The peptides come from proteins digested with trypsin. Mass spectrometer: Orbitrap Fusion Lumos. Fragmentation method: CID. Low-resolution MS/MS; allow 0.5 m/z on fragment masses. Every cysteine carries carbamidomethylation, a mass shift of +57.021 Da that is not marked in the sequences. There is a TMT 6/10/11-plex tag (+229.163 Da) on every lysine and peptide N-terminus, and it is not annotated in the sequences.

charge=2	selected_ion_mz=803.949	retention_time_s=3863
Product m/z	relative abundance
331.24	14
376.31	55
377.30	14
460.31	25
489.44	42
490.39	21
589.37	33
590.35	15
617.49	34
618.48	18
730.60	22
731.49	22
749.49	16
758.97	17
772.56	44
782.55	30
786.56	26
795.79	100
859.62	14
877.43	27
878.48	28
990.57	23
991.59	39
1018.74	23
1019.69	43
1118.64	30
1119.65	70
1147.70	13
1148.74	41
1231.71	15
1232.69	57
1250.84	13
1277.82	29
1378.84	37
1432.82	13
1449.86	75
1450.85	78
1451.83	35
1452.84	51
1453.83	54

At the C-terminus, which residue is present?
Lysine, i.e. K.

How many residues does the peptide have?
9 residues long.

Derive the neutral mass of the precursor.
From (m/z − 1.00728) × 2 we get 1605.883 Da.

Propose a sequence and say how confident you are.
TEECQLQLK (99%)

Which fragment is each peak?
376.31 [y1], 489.44 [y2], 617.49 [y3], 589.37 [b3], 1118.64 [b7], 877.43 [b5], 460.31 [b2], 990.57 [b6], 1018.74 [y6], 731.49 [b4-H2O], 730.60 [y4], 618.48 [y3 M+1], 749.49 [b4], 590.35 [b3 M+1], 1231.71 [b8], 331.24 [b1], 377.30 [y1 M+1], 1147.70 [y7]

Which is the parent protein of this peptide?
Protein phosphatase 1 regulatory subunit 21 (PPP1R21, Q6ZMI0), residues 197 to 205.